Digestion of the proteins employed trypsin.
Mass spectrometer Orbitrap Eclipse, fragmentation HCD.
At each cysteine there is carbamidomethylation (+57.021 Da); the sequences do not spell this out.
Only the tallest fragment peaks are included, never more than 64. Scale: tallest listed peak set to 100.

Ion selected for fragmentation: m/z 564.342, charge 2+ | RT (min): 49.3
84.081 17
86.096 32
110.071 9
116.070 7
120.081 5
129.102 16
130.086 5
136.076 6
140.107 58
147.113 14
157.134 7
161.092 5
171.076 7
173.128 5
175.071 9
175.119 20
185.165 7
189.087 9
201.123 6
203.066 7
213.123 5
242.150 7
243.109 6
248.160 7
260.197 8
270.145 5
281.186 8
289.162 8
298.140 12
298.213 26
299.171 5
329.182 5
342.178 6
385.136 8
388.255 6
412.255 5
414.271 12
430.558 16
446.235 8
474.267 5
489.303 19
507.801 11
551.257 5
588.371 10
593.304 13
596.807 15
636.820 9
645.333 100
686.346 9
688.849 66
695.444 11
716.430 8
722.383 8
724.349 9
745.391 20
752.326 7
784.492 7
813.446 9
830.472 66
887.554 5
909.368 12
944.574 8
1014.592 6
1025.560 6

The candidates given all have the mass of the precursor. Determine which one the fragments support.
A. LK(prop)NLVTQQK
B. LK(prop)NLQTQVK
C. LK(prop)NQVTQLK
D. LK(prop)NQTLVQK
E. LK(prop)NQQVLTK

C, which is LK(prop)NQVTQLK.

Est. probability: 90%
Labelled peaks: 84.081: immonium K-17, 86.096: immonium L/I, 129.102: y1-18, 130.086: y1-17, 147.113: y1, 260.197: y2, 281.186: b2-17, 298.213: b2, 329.182: internal QVT, 342.178: internal NQV, 388.255: y3, 412.255: b3, 489.303: y4, 507.801: y8^2, 588.371: y5, 716.430: y6, 813.446: y7-17, 830.472: y7, 1014.592: y8